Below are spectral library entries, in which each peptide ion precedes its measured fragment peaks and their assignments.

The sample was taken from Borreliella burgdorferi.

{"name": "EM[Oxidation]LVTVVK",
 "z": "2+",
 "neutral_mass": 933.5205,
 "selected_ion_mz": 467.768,
 "ms2": [[84.045, 6, "imm E-H2O"], [84.081, 22, "imm K-NH3"], [86.097, 100, "imm L/I"], [87.055, 4], [102.055, 8, "a1"], [110.072, 7], [120.081, 11], [129.102, 53, "y1-H2O"], [130.087, 14, "y1-NH3"], [131.118, 2], [136.076, 6], [139.087, 2], [147.113, 28, "y1"], [148.043, 2], [152.071, 2], [156.102, 5], [157.098, 3], [162.103, 2], [167.082, 17], [173.129, 9, "int. VT-CO"], [175.087, 3], [175.119, 2], [178.050, 3], [178.209, 5], [183.113, 3, "int. VT-H2O"], [185.092, 4], [185.165, 4, "int. LV-CO"], [195.077, 27], [196.061, 8], [199.181, 13], [201.124, 11, "int. VT"], [207.124, 4], [213.087, 9, "b2-CH4SO"], [213.160, 3, "int. LV"], [215.140, 2, "y4-NH3²⁺"], [226.119, 3], [227.176, 2], [228.135, 2], [228.171, 2, "y2-H2O"], [229.119, 3], [231.079, 2], [233.165, 3], [240.135, 3], [246.182, 20, "y2"], [259.075, 36, "b2-H2O"], [261.156, 4], [267.117, 3], [275.208, 5], [277.086, 7, "b2"], [280.166, 4], [282.182, 5, "int. VTV-H2O"], [296.198, 5, "int. LVT-H2O"], [297.182, 2], [300.193, 5, "int. VTV"], [308.162, 3], [314.208, 5, "int. LVT"], [317.125, 2], [319.171, 2], [326.172, 2, "b3-CH4SO"], [344.165, 9], [345.251, 6, "y3"], [371.248, 3], [372.160, 17, "b3-H2O"], [379.234, 2], [388.293, 2], [395.267, 7], [399.262, 2, "int. VTVV"], [407.230, 2], [413.277, 4, "int. LVTV"], [422.244, 2], [426.764, 5], [435.260, 4], [435.768, 2, "parent-CH4SO²⁺"], [440.230, 6], [443.234, 3], [446.298, 37, "y4"], [459.293, 3], [508.278, 2], [523.292, 5], [545.367, 25, "y5"], [554.265, 5], [556.311, 4], [572.276, 3, "b5-H2O"], [573.337, 11], [577.273, 2], [578.277, 4], [600.373, 8], [620.309, 5], [637.335, 13], [650.327, 3], [658.451, 35, "y6"], [668.437, 2], [675.365, 2], [689.308, 4], [690.300, 2], [706.315, 5], [707.320, 13], [779.431, 5], [820.404, 8], [822.430, 2]]}
Conf.: 99%

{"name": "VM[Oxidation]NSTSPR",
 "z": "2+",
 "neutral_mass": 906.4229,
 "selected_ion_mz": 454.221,
 "ms2": [[84.045, 2], [84.081, 5], [86.097, 5], [87.056, 1, "imm N"], [101.071, 1], [102.055, 2], [110.072, 2], [112.087, 1, "imm R-NH3"], [120.081, 2], [129.103, 8], [130.087, 2], [136.076, 1], [147.113, 3], [155.082, 1], [155.118, 6], [166.087, 83], [167.082, 2], [171.077, 1], [173.092, 1], [173.129, 2], [175.119, 5, "y1"], [181.061, 1], [183.113, 9, "b2-CH4SO"], [195.077, 3], [198.088, 2], [199.072, 1], [200.140, 2], [202.083, 1, "int. NS"], [212.140, 1], [217.065, 3], [218.151, 2], [230.085, 11], [245.060, 2], [247.112, 14, "b2"], [255.146, 12, "y2-NH3"], [258.145, 1], [259.075, 3], [262.086, 6, "int. M[Oxidation]N"], [272.172, 10, "y2"], [297.157, 3, "b3-CH4SO"], [310.164, 2], [336.160, 1], [341.151, 1], [342.178, 3, "y3-NH3"], [346.163, 1], [349.118, 2, "int. M[Oxidation]NS"], [355.167, 2], [359.205, 12, "y3"], [361.155, 2, "b3"], [363.681, 2], [364.173, 7], [372.155, 2], [372.686, 7, "y7-CH4SO²⁺"], [378.169, 1], [386.683, 1], [395.680, 2, "y7-H2O²⁺"], [396.173, 5, "y7-NH3²⁺"], [404.686, 7, "y7²⁺"], [413.708, 4], [422.221, 19, "parent-CH4SO²⁺"], [442.242, 1, "y4-H2O"], [447.257, 1], [460.253, 19, "y4"], [511.264, 1], [518.295, 3], [529.275, 4, "y5-H2O"], [547.285, 27, "y5"], [617.301, 1], [619.319, 1], [626.293, 1], [627.276, 2], [631.317, 2], [631.379, 4], [643.318, 5, "y6-H2O"], [644.302, 12, "y6-NH3"], [661.328, 100, "y6"], [671.312, 2], [672.302, 2], [717.340, 2], [718.354, 1], [727.339, 3], [744.365, 14, "y7-CH4SO"], [755.334, 3], [772.359, 3], [791.339, 3, "y7-NH3"], [808.363, 11, "y7"], [819.332, 3]]}
Conf.: 99%